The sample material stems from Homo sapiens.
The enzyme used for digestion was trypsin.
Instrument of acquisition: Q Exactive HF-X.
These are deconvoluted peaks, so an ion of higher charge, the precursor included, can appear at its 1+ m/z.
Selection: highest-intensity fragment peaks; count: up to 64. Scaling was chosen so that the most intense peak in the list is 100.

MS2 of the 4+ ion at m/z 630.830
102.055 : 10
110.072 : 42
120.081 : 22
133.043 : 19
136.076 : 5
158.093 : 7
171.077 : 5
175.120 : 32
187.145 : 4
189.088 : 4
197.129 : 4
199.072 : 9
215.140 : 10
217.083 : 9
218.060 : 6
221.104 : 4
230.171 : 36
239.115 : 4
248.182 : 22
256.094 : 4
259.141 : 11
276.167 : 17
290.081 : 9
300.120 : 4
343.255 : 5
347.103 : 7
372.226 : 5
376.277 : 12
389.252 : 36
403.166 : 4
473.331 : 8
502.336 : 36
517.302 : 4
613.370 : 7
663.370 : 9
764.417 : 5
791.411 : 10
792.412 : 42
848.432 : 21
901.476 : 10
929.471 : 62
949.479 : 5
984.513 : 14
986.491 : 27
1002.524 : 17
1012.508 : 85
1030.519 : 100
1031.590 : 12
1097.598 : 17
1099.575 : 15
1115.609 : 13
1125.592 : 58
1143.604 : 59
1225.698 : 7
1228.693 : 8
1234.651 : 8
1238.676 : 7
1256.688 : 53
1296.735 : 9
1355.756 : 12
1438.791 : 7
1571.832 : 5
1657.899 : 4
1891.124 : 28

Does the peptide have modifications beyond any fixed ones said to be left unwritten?
Yes, the peptide is modified: a TMT 6/10/11-plex tag on the N-terminus and carbamidomethylation on C15.

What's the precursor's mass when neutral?
It comes to 2519.291 Da, via (m/z − 1.00728) × 4.

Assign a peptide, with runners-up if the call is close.
[TMT6plex]-SAQFEHTLLVTDTGC[Carbamidomethyl]EILTR
Estimated probability: 99%

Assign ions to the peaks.
b7 at 1030.519 | b7-H2O at 1012.508 | b6 at 929.471 | b8 at 1143.604 | b8-H2O at 1125.592 | b9 at 1256.688 | Imm-H at 110.072 | b5 at 792.412 | intact tag at 230.171 | y4 at 502.336 | y3 at 389.252 | y1 at 175.120 | Imm-F at 120.081 | y7 at 848.432 | Imm-C(cam) at 133.043 | a7 at 1002.524 | y2 at 276.167 | a8 at 1115.609 | b10 at 1355.756 | y2-NH3 at 259.141 | Imm-E at 102.055 | int TL at 215.140 | a6 at 901.476 | y6 at 791.411 | int TD-H2O at 199.072 | b4 at 663.370 | int TD at 217.083 | int C[Carbamidomethyl]E at 290.081 | a9 at 1228.693 | b11-H2O at 1438.791 | b9-H2O at 1238.676 | y1-NH3 at 158.093 | int GC[Carbamidomethyl]E at 347.103 | y5-H2O at 613.370 | int GC[Carbamidomethyl] at 218.060 | y8 at 949.479 | y3-NH3 at 372.226 | b12 at 1571.832 | a5 at 764.417 | int TD-CO at 189.088 | int HT at 239.115 | int HT-H2O at 221.104 | int TL-CO at 187.145 | int TL-H2O at 197.129 | int C[Carbamidomethyl]EI at 403.166